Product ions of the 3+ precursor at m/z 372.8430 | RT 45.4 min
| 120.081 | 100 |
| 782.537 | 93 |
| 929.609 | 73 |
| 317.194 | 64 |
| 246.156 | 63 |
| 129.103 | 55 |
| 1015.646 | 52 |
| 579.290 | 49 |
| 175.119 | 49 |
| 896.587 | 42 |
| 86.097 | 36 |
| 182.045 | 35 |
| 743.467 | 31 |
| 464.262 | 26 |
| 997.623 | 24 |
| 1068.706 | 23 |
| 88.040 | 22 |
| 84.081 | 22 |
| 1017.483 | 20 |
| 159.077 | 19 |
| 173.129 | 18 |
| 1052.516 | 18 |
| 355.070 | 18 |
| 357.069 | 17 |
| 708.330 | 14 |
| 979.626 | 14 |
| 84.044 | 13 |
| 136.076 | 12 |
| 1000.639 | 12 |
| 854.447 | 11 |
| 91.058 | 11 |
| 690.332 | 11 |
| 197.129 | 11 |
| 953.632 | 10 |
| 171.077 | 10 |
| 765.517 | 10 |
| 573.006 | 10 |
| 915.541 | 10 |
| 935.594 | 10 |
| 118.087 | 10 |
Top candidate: DM[Oxidation]FKDFAAR - high
Mods: oxidation on M2; Monoisotopic mass: 1115.5070 Da; Precursor error: +0.2 ppm; Matched intensity: 35%; Backbone bonds with an ion: 6 of 8; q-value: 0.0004; From protein: Liprin-beta-1 (PPFIBP1, Q86W92); Residues: 990-998; Protein's organism: Homo sapiens
Peak annotations:
84.081	K-NH3 immonium
88.040	a1
120.081	F immonium
175.119	y1
246.156	y2
317.194	y3
464.262	y4
579.290	y5
854.447	y7

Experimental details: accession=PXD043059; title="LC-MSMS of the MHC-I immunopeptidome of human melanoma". In terms of species, the sample is from Homo sapiens. Sample conditions: extract: MHC class I immunoprecipitated peptides. Digestion protocol: none (no protease). Which instrument? orbitrap.